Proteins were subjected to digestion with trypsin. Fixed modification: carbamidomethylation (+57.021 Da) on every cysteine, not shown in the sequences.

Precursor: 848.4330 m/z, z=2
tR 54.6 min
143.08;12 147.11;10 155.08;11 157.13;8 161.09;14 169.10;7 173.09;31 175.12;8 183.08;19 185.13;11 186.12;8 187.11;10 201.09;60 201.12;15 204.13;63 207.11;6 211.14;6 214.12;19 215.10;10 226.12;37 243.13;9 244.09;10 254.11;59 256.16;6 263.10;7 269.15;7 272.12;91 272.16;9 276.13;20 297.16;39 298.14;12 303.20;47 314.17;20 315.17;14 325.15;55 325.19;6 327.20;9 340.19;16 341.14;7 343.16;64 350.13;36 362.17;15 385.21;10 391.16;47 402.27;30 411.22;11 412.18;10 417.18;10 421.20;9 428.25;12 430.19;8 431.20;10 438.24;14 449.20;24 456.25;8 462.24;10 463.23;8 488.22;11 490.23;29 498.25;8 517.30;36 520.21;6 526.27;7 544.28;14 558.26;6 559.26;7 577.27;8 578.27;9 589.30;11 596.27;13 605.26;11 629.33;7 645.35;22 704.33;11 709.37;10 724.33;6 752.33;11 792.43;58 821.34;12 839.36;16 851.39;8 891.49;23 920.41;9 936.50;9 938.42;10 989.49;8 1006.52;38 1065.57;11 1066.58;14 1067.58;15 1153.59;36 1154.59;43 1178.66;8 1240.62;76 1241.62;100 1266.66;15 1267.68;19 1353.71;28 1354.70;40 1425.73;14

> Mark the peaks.
143.08	int AA
147.11	y_1
157.13	int AL-CO
173.09	a_2
183.08	b_2-H2O
185.13	int AL
186.12	y_2-H2O
187.11	y_2-NH3
201.09	b_2
201.12	int LS
204.13	y_2
214.12	int AAA
215.10	int DV
244.09	int QD
254.11	b_3-H2O
256.16	int AAL
263.10	int FD
272.12	b_3
276.13	int FQ
303.20	y_3
314.17	int DVV
315.17	a_4
325.15	b_4-H2O
327.20	int AAAL
343.16	b_4
350.13	int SFD
362.17	int FDV
391.16	int FQD
402.27	y_4
428.25	a_5
438.24	b_5-H2O
449.20	int SFDV
456.25	b_5
490.23	int DVFQ
517.30	y_5
645.35	y_6
792.43	y_7
891.49	y_8
989.49	y_9-NH3
1006.52	y_9
1153.59	y_10
1154.59	y_10 isotope
1240.62	y_11
1241.62	y_11 isotope
1353.71	y_12
1354.70	y_12 isotope

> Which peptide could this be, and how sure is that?
* EAAALSFDVFQDVVGK, high, 99%